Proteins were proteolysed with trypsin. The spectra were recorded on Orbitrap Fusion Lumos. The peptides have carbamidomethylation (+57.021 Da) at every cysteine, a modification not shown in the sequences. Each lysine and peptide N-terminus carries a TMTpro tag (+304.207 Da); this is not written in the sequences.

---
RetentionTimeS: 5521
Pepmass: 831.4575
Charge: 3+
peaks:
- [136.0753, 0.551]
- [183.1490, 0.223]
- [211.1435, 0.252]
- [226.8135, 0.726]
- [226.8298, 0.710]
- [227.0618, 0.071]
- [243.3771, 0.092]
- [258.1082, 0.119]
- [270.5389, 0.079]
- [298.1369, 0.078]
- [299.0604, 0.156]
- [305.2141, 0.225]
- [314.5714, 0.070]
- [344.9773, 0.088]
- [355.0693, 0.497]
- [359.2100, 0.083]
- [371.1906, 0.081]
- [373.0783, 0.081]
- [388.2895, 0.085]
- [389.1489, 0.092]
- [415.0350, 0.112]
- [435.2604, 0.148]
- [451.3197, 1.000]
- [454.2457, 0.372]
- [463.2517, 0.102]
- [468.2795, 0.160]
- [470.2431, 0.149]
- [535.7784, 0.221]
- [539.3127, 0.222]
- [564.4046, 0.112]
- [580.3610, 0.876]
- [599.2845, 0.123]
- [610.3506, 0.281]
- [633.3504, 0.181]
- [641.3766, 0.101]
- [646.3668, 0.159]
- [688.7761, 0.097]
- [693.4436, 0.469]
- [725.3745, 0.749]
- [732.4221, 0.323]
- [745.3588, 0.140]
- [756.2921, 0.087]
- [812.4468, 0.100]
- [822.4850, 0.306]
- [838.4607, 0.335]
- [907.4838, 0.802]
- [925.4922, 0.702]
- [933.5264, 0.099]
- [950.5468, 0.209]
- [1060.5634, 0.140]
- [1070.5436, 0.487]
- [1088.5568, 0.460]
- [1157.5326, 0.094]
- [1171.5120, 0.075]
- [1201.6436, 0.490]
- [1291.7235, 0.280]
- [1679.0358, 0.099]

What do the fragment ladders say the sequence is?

The uncharged mass of the precursor at m/z 831.4575 (3+) is 2491.351 Da.

y series, read from the C-terminus, beginning at water plus a proton (19.018):
y1 451.3197: +432.3019 = K(+304.21)
y2 580.3610: +129.0413 = E
y3 693.4436: +113.0826 = L/I
y4 822.4850: +129.0414 = E
y5 950.5468: +128.0618 = Q
y ion 1291.7235: +341.1767 = a gap, left open
What is left from the last y ion to MH+: 1200.63 = a gap, left open

The b ladder begins at 1.007 (a proton) and is read from the N-terminus:
b1 468.2795: +467.2722 = Y with the terminal +304.21
b2 539.3127: +71.0332 = A
b3 610.3506: +71.0379 = A
b4 725.3745: +115.0239 = D
b5 838.4607: +113.0862 = L/I
b6 925.4922: +87.0315 = S
b7 1088.5568: +163.0646 = Y
b8 1201.6436: +113.0868 = L/I

What the steps support is YAADLSYL<341.1767>QELEK; they leave the rest open. L is written for L/I.

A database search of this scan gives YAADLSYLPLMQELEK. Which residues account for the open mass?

- PLM: calculated 341.177, observed 341.1767
Whole peptide: calculated 2491.353 Da, measured 2491.351.

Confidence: 99%
Annotation:
m/z 451.3197: y1
m/z 580.3610: y2
m/z 693.4436: y3
m/z 822.4850: y4
m/z 950.5468: y5
m/z 1291.7235: y8
m/z 646.3668: y8 2+
m/z 468.2795: b1
m/z 539.3127: b2
m/z 610.3506: b3
m/z 725.3745: b4
m/z 838.4607: b5
m/z 925.4922: b6
m/z 1088.5568: b7
m/z 1201.6436: b8
m/z 933.5264: y5-NH3
m/z 907.4838: b6-H2O
m/z 1070.5436: b7-H2O
m/z 1060.5634: a7
m/z 183.1490: internal LP-CO
m/z 211.1435: internal LP
m/z 258.1082: internal QE
m/z 371.1906: internal QEL
m/z 389.1489: internal MQE
m/z 470.2431: internal PLMQ
m/z 599.2845: internal PLMQE
m/z 136.0753: imm(Y)
m/z 305.2141: whole tag